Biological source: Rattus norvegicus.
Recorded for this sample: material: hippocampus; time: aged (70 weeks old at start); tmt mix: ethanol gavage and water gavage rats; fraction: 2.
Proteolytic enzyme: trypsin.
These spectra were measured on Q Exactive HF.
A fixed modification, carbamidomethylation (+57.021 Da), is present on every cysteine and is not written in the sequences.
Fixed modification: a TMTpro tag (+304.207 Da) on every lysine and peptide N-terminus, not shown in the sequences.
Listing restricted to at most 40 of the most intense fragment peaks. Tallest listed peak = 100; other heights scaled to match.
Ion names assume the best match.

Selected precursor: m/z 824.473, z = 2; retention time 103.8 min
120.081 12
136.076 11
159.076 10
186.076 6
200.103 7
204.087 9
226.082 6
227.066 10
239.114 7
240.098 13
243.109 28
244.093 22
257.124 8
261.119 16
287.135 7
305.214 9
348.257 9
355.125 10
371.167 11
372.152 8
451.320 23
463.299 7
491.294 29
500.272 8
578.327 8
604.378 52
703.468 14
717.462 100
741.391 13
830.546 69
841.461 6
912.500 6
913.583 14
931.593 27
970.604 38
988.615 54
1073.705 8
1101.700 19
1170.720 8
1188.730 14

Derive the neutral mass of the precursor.
Applying (m/z − 1.00728) × 2 yields 1646.931 Da.

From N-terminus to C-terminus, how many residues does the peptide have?
Number of residues: 12.

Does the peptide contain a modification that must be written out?
Negative.

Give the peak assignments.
{"y2+ +QN": 261.119, "b1+ +W": 491.294, "b2+ +L": 604.378, "b3+ +L": 717.462, "b4+ +L": 830.546, "b5+ +T": 931.593, "b6+ +G": 988.615, "b7+ +I": 1101.700, "b8+ +S": 1188.730, "y2-H2O+": 243.109, "y2-NH3+": 244.093, "y3-H2O+": 371.167, "y3-NH3+": 372.152, "b5-H2O+": 913.583, "b6-H2O+": 970.604, "b8-H2O+": 1170.720, "a1+": 463.299, "a7+": 1073.705, "internal TG": 159.076, "internal AQ": 200.103, "internal QQ": 257.124, "internal SAQ": 287.135, "tag ion": 305.214}

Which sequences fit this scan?
WLLLTGISAQQN (99%)